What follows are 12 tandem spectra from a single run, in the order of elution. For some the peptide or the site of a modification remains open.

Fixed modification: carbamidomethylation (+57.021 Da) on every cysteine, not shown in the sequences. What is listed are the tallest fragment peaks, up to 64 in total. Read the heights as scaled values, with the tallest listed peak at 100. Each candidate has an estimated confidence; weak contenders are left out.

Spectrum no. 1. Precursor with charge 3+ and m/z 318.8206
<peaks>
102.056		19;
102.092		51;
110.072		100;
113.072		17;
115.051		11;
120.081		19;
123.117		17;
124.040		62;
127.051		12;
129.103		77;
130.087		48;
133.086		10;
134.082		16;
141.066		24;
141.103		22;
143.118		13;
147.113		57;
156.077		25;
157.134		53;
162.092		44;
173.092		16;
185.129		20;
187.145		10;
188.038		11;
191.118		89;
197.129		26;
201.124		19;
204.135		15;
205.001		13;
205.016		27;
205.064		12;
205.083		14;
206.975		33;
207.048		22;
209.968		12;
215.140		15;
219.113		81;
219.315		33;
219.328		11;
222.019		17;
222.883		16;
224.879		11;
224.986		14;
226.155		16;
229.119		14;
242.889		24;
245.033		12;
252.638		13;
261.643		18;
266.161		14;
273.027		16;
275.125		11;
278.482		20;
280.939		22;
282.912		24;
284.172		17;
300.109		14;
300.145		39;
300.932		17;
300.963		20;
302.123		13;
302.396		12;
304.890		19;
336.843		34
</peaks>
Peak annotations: nothing assigned
Call: none found
Precursor neutral mass: 953.440 Da

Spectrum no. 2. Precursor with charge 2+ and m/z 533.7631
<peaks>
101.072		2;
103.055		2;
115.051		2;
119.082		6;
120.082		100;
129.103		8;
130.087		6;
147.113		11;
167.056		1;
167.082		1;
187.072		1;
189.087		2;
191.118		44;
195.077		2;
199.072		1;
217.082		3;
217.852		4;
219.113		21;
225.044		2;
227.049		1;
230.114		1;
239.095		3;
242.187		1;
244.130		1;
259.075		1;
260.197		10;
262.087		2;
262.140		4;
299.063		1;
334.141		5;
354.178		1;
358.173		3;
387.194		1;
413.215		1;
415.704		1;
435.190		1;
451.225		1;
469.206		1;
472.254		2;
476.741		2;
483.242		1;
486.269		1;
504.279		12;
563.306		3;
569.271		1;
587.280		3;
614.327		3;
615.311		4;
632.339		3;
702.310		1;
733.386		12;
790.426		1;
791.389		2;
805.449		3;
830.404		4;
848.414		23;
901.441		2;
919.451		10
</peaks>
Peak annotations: 147.113 [y1 +K]; 262.140 [y2 +D]; 504.279 [y3 +K[+114.0429]]; 632.339 [y4 +Q]; 733.386 [y5 +T]; 848.414 [y6 +D]; 919.451 [y7 +A]; 219.113 [b2 +FA]; 334.141 [b3 +D]; 435.190 [b4 +T]; 129.103 [y1-H2O]; 130.087 [y1-NH3]; 244.130 [y2-H2O]; 486.269 [y3-H2O]; 614.327 [y4-H2O]; 615.311 [y4-NH3]; 830.404 [y6-H2O]; 415.704 [y6-H2O^2+]; 901.441 [y7-H2O]; 451.225 [y7-H2O^2+]; 191.118 [a2]; 187.072 [internal-AD]; 189.087 [internal-DT-CO]; 199.072 [internal-DT-H2O]; 217.082 [internal-DT]; 230.114 [internal-TQ]; 358.173 [internal-K[+114.0429]D]; 472.254 [internal-TQK[+114.0429]]; 587.280 [internal-DTQK[+114.0429]]; 101.072 [Q immonium]; 120.082 [F immonium]
Call: FADTQK[+114.0429]DK, 0.99
Modified residues: a diglycine remnant of ubiquitin on K6
Precursor neutral mass: 1065.512 Da

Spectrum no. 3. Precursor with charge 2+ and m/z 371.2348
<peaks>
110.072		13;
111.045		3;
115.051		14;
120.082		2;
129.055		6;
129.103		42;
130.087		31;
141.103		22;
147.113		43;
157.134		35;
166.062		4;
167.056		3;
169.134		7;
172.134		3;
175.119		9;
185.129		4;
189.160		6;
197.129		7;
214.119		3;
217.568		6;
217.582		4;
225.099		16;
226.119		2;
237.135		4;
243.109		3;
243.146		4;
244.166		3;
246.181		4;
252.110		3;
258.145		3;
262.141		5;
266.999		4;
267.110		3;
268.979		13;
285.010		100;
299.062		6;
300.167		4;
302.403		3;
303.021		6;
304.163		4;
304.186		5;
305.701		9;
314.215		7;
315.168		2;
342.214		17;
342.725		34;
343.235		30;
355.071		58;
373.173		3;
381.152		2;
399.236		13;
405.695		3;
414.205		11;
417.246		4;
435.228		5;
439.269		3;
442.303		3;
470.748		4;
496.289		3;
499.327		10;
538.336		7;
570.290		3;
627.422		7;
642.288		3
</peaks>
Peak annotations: nothing assigned
Call: no confident match
Precursor neutral mass: 740.455 Da

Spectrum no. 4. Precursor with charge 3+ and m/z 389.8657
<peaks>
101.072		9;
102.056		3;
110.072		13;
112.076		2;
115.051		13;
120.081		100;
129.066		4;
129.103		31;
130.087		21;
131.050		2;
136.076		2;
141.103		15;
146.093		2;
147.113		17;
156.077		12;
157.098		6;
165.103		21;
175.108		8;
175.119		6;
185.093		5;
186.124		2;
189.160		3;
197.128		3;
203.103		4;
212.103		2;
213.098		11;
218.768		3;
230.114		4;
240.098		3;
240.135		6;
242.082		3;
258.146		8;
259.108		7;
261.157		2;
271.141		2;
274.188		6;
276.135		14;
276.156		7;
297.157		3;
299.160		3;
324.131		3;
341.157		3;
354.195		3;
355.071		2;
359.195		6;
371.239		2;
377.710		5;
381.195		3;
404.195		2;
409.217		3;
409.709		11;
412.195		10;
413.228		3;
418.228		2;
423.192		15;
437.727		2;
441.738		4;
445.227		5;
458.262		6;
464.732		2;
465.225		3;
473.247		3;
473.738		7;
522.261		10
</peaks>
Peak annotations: 147.113 [y1 +K]; 276.156 [y2 +E]; 423.192 [y3 +M[+15.9949]]; 522.261 [y4 +V]; 276.135 [b2 +FQ]; 404.195 [b3 +Q]; 129.103 [y1-H2O]; 130.087 [y1-NH3]; 258.146 [y2-H2O]; 359.195 [y3-CH4SO]; 458.262 [y4-CH4SO]; 437.727 [y6-H2O^2+]; 259.108 [b2-NH3]; 101.072 [Q immonium]; 102.056 [E immonium]; 120.081 [F immonium]
Call: FQQK[+114.0429]VM[+15.9949]EK, 0.90
Modified residues: a diglycine remnant of ubiquitin on K4 and oxidation on M6
Source protein: Erlin-1 (ERLIN1, O75477)
Location: 231-238
Precursor neutral mass: 1166.575 Da

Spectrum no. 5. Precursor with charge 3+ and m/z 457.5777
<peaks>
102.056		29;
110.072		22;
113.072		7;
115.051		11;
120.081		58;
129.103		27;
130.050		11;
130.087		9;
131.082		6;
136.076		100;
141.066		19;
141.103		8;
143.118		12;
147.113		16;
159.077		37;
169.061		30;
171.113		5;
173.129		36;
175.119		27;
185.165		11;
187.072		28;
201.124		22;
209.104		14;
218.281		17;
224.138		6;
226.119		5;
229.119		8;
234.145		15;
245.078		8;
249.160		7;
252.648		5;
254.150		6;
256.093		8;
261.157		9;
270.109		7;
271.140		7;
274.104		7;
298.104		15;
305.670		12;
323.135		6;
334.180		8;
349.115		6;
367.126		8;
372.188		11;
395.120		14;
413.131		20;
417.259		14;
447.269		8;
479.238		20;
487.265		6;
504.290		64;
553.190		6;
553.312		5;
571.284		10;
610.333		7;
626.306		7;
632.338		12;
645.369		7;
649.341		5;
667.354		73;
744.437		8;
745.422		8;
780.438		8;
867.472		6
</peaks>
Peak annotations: 147.113 [y1 +K]; 261.157 [y2 +N]; 131.082 [y2^2+]; 632.338 [y4 +K[+114.0429]E]; 745.422 [y5 +L]; 209.104 [b2 +HA]; 479.238 [b5 +VNG]; 626.306 [b6 +F]; 129.103 [y1-H2O]; 130.087 [y1-NH3]; 372.188 [y3-H2O]; 102.056 [E immonium]; 110.072 [H immonium]; 120.081 [F immonium]
Call: HAVNGFLK[+114.0429]ENK, 0.85
Modified residues: a diglycine remnant of ubiquitin on K8
Source protein: RNA/RNP complex-1-interacting phosphatase (DUSP11, O75319)
Location: 132-142
Precursor neutral mass: 1369.711 Da

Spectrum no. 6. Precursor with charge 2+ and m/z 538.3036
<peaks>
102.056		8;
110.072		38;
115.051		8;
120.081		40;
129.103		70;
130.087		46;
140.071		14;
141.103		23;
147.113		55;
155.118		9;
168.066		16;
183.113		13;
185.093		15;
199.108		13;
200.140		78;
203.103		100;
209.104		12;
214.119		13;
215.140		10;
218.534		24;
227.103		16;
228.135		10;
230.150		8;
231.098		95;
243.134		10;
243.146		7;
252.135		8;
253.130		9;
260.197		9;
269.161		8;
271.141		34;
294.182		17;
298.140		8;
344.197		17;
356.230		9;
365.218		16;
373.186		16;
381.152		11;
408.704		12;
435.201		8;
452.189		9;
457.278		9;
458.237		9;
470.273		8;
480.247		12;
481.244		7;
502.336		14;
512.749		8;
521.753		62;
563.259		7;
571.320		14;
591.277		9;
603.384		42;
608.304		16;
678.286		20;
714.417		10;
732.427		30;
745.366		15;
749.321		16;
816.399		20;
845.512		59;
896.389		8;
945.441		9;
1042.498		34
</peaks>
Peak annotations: 147.113 [y1 +K]; 260.197 [y2 +L]; 502.336 [y3 +K[+114.0429]]; 603.384 [y4 +T]; 732.427 [y5 +E]; 845.512 [y6 +L]; 231.098 [b2 +TE]; 129.103 [y1-H2O]; 130.087 [y1-NH3]; 714.417 [y5-H2O]; 203.103 [a2]; 457.278 [internal-TK[+114.0429]L]; 102.056 [E immonium]
Call: TELETK[+114.0429]LK, 0.98
Modified residues: a diglycine remnant of ubiquitin on K6
Source protein: Keratin, type II cytoskeletal 80 (KRT80, Q6KB66)
Location: 200-207
Precursor neutral mass: 1074.593 Da

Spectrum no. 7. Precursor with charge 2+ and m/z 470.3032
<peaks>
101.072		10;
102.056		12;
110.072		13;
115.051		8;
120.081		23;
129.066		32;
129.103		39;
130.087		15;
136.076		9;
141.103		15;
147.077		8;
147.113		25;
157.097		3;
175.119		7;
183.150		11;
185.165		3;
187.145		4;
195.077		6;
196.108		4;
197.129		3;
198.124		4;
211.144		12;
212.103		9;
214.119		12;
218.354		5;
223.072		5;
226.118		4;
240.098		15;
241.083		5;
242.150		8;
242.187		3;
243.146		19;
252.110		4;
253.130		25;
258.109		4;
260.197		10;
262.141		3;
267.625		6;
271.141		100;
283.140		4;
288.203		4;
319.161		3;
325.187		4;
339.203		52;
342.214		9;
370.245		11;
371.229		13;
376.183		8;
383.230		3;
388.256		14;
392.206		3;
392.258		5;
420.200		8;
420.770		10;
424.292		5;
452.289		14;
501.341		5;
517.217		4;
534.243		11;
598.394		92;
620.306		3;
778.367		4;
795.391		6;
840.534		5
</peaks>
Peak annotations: 147.113 [y1 +K]; 260.197 [y2 +L]; 388.256 [y3 +Q]; 501.341 [y4 +I]; 598.394 [y5 +P]; 840.534 [y6 +K[+114.0429]]; 420.770 [y6^2+]; 342.214 [b2 +VK[+114.0429]]; 129.103 [y1-H2O]; 130.087 [y1-NH3]; 242.187 [y2-H2O]; 370.245 [y3-H2O]; 371.229 [y3-NH3]; 325.187 [b2-NH3]; 339.203 [internal-PIQ]; 452.289 [internal-PIQL]; 101.072 [Q immonium]
Call: VK[+114.0429]PIQLK, 0.98
Modified residues: a diglycine remnant of ubiquitin on K2
Source protein: DDB1- and CUL4-associated factor 5 (DCAF5, Q96JK2)
Location: 91-97
Precursor neutral mass: 938.592 Da

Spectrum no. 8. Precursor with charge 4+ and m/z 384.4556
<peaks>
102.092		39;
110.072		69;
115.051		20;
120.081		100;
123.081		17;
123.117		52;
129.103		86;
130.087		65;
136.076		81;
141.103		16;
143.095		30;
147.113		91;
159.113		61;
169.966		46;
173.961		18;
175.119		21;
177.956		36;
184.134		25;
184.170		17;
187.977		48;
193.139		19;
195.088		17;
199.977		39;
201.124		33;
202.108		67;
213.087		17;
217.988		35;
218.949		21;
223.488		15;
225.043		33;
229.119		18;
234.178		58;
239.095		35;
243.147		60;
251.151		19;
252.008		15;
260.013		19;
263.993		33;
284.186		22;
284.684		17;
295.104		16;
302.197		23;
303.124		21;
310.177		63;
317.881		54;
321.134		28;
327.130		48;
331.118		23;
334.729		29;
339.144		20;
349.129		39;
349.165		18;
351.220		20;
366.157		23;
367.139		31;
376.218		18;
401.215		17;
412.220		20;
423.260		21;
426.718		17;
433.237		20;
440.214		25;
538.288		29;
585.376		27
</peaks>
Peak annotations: 147.113 [y1 +K]; 310.177 [y2 +Y]; 423.260 [y3 +L]; 538.288 [y4 +D]; 129.103 [y1-H2O]; 130.087 [y1-NH3]; 110.072 [H immonium]; 120.081 [F immonium]; 136.076 [Y immonium]
Call: FGHK[+114.0429]LNVSDLYK, 0.65
Precursor neutral mass: 1533.793 Da

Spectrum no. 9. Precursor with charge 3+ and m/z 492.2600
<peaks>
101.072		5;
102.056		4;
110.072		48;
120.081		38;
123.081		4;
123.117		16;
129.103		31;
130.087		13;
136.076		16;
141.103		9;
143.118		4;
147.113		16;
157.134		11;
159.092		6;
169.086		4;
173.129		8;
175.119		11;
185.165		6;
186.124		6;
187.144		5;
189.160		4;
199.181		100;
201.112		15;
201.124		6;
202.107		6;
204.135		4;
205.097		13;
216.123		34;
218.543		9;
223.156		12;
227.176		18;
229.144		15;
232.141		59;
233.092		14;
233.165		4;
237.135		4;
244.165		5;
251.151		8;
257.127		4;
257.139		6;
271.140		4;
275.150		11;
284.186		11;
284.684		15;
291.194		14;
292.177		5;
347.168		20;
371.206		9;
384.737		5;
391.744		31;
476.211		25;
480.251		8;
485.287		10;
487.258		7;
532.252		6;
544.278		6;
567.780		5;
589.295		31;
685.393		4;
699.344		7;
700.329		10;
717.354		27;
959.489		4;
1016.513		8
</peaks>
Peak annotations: nothing assigned
Call: unknown
Precursor neutral mass: 1473.758 Da

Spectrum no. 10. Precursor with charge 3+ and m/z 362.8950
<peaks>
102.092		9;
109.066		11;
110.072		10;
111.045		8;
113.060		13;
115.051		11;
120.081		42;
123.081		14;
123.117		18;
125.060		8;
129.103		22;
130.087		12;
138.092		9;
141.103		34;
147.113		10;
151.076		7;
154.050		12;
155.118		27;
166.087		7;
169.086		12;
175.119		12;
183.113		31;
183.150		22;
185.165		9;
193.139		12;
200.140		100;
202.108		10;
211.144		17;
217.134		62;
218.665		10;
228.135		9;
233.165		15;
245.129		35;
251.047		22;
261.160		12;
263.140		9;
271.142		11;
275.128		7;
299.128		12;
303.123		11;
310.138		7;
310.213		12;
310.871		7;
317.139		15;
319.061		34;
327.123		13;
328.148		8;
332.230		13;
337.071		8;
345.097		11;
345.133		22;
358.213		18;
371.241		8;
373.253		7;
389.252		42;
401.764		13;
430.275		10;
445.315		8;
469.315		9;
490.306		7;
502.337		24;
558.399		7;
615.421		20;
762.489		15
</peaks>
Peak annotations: 147.113 [y1 +K]; 389.252 [y2 +K[+114.0429]]; 502.337 [y3 +I]; 615.421 [y4 +L]; 762.489 [y5 +F]; 430.275 [y6^2+ +P]; 228.135 [b2 +NL]; 129.103 [y1-H2O]; 130.087 [y1-NH3]; 371.241 [y2-H2O]; 200.140 [a2]; 358.213 [internal-LPF]; 469.315 [internal-LIK[+114.0429]]; 120.081 [F immonium]
Call: NLPFLIK[+114.0429]K, 0.95
Modified residues: a diglycine remnant of ubiquitin on K7
Source protein: Protein PAT1 homolog 1 (PATL1, Q86TB9)
Location: 619-626
Precursor neutral mass: 1085.663 Da

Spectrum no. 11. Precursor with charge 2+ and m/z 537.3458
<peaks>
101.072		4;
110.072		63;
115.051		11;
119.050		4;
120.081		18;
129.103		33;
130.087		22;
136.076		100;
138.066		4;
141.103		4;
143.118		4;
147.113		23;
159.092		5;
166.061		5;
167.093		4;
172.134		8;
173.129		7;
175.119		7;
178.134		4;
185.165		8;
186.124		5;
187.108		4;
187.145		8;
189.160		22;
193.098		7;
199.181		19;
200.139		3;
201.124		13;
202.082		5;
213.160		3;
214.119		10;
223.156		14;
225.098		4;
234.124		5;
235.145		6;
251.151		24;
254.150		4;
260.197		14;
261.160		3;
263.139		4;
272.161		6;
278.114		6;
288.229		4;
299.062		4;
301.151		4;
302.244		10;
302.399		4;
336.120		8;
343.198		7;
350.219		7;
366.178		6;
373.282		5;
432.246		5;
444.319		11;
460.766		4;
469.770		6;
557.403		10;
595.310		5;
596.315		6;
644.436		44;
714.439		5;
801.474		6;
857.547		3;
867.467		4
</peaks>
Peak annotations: nothing assigned
Call: unassigned
Precursor neutral mass: 1072.677 Da

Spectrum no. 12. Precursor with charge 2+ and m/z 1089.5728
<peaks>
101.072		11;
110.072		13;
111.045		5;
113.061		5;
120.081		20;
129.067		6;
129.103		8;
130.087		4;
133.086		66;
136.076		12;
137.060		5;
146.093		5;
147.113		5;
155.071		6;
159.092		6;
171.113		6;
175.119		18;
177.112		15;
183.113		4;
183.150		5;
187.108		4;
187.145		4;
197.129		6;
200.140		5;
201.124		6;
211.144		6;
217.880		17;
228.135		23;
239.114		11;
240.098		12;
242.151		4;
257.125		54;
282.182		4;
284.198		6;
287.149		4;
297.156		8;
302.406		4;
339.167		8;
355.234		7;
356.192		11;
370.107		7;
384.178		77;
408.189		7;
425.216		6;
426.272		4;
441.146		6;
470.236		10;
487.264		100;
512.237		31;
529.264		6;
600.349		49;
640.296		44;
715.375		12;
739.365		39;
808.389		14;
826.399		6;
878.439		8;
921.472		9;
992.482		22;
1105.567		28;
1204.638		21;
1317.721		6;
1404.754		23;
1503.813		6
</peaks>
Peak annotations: nothing assigned
Call: unknown
Precursor neutral mass: 2177.131 Da

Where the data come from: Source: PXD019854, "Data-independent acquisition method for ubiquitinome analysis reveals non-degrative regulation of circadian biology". Organism: Homo sapiens. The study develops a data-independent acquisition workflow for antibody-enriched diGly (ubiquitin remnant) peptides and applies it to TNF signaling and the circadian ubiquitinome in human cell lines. Lysis in SDC buffer, reduction/alkylation, trypsin/LysC digestion; basic reversed-phase fractionation into 96 fractions concatenated into pools; K-ε-GG antibody diGly enrichment; nanoLC (50 cm C18) on Q Exactive HF-X, DDA Top12 HCD for library. Experimental condition: strain: U2OS; material: cells; treatment: MG132 (proteasome inhibitor); dose: 10 µM; time: 4 h; medium: DMEM with 10% fetal bovine serum; extract: diGly (K-ε-GG) antibody enrichment; fraction: pool P2. The proteins underwent trypsin digestion. Fragmentation by HCD.